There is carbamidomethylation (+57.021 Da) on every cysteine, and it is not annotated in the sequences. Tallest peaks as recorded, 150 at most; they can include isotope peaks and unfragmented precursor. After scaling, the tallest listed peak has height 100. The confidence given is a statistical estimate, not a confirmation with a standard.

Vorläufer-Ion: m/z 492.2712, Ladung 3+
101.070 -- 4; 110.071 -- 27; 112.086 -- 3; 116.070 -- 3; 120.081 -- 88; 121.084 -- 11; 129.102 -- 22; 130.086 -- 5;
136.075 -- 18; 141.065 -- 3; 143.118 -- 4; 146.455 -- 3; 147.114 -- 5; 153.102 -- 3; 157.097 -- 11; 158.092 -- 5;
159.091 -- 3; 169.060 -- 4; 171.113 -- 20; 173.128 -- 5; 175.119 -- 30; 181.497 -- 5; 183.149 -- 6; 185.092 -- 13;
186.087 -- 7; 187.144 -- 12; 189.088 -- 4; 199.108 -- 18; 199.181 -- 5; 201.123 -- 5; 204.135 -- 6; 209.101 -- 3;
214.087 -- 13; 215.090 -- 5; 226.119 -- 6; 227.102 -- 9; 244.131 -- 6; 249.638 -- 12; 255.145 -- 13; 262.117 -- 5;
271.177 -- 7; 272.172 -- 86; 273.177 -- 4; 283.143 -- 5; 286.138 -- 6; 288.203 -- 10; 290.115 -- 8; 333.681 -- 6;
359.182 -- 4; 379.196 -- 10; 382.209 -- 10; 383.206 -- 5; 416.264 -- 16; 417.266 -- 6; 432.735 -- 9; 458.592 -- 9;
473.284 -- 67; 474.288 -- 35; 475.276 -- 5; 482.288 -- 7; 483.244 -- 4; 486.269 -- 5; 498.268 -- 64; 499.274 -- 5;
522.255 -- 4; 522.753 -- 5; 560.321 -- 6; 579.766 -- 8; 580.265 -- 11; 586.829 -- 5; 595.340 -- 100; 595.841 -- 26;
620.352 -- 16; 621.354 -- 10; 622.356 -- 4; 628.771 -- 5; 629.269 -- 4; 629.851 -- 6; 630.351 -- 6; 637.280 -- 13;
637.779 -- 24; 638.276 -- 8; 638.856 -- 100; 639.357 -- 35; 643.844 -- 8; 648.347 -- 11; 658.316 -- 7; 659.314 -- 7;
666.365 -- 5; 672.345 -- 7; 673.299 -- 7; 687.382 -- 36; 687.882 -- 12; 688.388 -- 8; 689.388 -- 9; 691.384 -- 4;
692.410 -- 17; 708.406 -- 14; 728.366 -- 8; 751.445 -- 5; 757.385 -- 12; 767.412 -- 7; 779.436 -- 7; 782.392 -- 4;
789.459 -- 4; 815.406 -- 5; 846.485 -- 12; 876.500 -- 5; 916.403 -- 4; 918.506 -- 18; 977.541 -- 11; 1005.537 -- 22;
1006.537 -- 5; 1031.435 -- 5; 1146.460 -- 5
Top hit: TPSPERVPIPEPR, probability 99%
PTMs: none
Molecular formula: C65H107N19O20
Theoretical neutral mass: 1473.7940 Da
Precursor error: -1.5 ppm
Share of listed intensity explained: 53%
Cleavages seen: 9 of 12
Protein: Uncharacterized protein (TGME49_246940, A0A125YH80)
Taxon: Toxoplasma gondii
Neutral mass: 1473.792 Da
Order taken from the database: P4-E5, R6-V7, P10-E11
Assignments: y1 175.119, y2 272.172, y4 498.268, y4 2+ 249.638, y6 708.406, y8 2+ 482.288, y10 2+ 595.340, y11 2+ 638.856, y12 2+ 687.382, y12 3+ 458.592, b2 199.108, b3 286.138, b7 767.412, b8 2+ 432.735, b9 977.541, y1-NH3 158.092, y2-NH3 255.145, y3-H2O 383.206, y6-NH3 691.384, y7-H2O 789.459, y8-H2O 2+ 473.284, y10-NH3 2+ 586.829, y11-H2O 2+ 629.851, a2 171.113, precursor-H2O 3+ 486.269, int(PS-CO) 157.097, int(PS) 185.092, int(PE) 227.102, int(PERVPI) 692.410, immonium R-NH3 112.086, y2 13C 273.177, y4 13C 499.274, y10 2+ 13C 595.841, y11-H2O 2+ 13C 630.351, y11 2+ 13C 639.357, y12 2+ 13C 687.882, y12 2+ 13C2 688.388

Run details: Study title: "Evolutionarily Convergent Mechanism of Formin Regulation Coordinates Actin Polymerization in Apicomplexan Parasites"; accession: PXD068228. The biological source of the sample is Toxoplasma gondii ME49. Experimental condition: strain: ME49; extract: in-gel tryptic digest. Digestion was done with trypsin. Acquisition instrument: Orbitrap Eclipse.